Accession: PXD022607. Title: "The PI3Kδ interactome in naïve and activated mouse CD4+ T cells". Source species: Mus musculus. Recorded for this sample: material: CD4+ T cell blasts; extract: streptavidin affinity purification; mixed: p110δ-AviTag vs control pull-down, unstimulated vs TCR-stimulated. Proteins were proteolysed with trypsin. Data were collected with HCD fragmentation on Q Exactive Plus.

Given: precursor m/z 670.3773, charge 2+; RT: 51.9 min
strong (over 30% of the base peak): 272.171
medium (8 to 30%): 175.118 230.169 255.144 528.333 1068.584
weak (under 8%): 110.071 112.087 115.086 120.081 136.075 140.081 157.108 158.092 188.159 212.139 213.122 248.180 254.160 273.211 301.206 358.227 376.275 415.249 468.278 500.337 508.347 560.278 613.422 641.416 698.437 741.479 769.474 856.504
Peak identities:
- Imm-R-NH3, 112.09
- y1-H2O, 157.11
- y1-NH3, 158.09
- y1, 175.12
- intact tag, 230.17
- y2-H2O, 254.16
- y2-NH3, 255.14
- y2, 272.17
- a1, 273.21
- b1, 301.21
- b2, 358.23
- b3, 415.25
- a4, 500.34
- b4, 528.33
- a5, 613.42
- b5, 641.42
- b6, 698.44
- a7, 741.48
- b7, 769.47
- b8, 856.50
- b10, 1068.58
Proposed peptides:
1. (+229.16)-AGGLLGASPDPR	very strong
Elemental formula: C55[13C]4H99N16[15N]O18
Precursor error: -4.3 ppm
Matched intensity: 90%
Backbone bonds with an ion: 10 of 11
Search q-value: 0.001
Protein's organism: Mus musculus
Neutral mass: 1338.740 Da